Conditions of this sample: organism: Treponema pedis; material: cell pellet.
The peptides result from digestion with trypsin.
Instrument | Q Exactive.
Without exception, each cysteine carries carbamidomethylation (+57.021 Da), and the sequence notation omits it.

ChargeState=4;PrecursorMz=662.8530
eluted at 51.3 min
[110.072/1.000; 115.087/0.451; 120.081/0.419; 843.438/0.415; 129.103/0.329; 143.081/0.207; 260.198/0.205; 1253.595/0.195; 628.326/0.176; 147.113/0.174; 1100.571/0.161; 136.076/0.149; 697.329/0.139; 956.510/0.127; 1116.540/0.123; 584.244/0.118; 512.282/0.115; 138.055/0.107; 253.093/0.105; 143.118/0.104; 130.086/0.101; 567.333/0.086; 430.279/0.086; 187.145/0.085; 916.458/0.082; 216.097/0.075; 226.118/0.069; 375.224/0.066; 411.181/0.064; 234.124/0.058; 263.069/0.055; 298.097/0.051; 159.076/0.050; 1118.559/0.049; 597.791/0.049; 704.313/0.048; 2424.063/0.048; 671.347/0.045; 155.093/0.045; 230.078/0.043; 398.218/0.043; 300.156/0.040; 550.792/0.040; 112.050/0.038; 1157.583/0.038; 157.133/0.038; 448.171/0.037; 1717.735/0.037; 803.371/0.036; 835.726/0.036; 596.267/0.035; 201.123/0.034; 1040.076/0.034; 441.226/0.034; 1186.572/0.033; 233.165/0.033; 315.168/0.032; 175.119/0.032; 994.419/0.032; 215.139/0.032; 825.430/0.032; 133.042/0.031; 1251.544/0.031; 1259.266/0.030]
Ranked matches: {"KEEIQPPPQM[Oxidation]IAGIGAEYIHGVVR": "90%"}
Modified residues: oxidation on M10; Explained intensity: 26%; Protein match: Purine-binding chemotaxis protein (cheW-2, S6A4K9)
Ions assigned: 110.072 H immonium; 628.326 b5; 1100.571 y10; 136.076 Y immonium; 567.333 y5; 430.279 y4; 597.791 b10++; 550.792 y10++; 175.119 y1; 825.430 b23+++
Probably mixed in: AAM[Oxidation]DNADKDAIFLHCLPSFHDLK (4+, m/z 662.07): 143.081 b2; 147.113 y1; 375.224 y3; 512.282 y4; 956.510 y8; 1116.540 y9; 1253.595 y10